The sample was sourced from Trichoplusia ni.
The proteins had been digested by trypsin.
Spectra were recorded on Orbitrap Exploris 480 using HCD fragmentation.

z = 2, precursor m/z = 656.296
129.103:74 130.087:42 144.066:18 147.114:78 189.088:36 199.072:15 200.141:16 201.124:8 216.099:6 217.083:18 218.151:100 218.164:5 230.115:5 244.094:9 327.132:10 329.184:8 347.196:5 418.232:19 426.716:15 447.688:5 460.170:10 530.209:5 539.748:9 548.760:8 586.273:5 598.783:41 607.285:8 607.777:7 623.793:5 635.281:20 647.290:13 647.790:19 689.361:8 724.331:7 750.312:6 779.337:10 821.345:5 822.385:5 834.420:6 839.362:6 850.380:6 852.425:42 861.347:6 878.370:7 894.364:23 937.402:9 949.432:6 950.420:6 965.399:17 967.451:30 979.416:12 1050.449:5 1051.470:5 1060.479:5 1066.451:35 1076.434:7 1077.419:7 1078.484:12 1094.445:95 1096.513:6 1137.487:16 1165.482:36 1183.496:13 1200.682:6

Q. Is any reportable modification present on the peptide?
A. Nope.

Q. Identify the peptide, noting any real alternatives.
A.
  DTQDYRDAEAK: 99%

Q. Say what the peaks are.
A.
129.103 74 y1-H2O
130.087 42 y1-NH3
144.066 18 unassigned
147.114 78 y1
189.088 36 a2
199.072 15 b2-H2O
200.141 16 y2-H2O
201.124 8 y2-NH3
216.099 6 internal QD-CO
217.083 18 b2
218.151 100 y2
218.164 5 unassigned
230.115 5 internal TQ
244.094 9 internal QD
327.132 10 b3-H2O
329.184 8 y3-H2O
347.196 5 y3
418.232 19 y4
426.716 15 y7^2
447.688 5 b7^2
460.170 10 b4
530.209 5 unassigned
539.748 9 y9-NH3^2
548.760 8 unassigned
586.273 5 unassigned
598.783 41 y10^2
607.285 8 unassigned
607.777 7 unassigned
623.793 5 unassigned
635.281 20 unassigned
647.290 13 precursor-H2O^2
647.790 19 precursor-NH3^2
689.361 8 y6
724.331 7 unassigned
750.312 6 unassigned
779.337 10 b6
821.345 5 unassigned
822.385 5 unassigned
834.420 6 y7-H2O
839.362 6 unassigned
850.380 6 unassigned
852.425 42 y7
861.347 6 unassigned
878.370 7 unassigned
894.364 23 b7
937.402 9 a8
949.432 6 unassigned
950.420 6 y8-NH3
965.399 17 b8
967.451 30 y8
979.416 12 unassigned
1050.449 5 unassigned
1051.470 5 unassigned
1060.479 5 unassigned
1066.451 35 a9
1076.434 7 b9-H2O
1077.419 7 b9-NH3
1078.484 12 y9-NH3
1094.445 95 b9
1096.513 6 unassigned
1137.487 16 a10
1165.482 36 b10
1183.496 13 unassigned
1200.682 6 unassigned

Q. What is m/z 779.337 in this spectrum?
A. That peak, m/z 779.337, is b6: the first 6 residues (DTQDYR), charge 1+.

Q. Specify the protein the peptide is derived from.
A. Ataxin-2-like protein (LOC113495904, A0A7E5VQT9), residues 211 to 221.

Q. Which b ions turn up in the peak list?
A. b2, b4, b6, b7, b8, b9 and b10.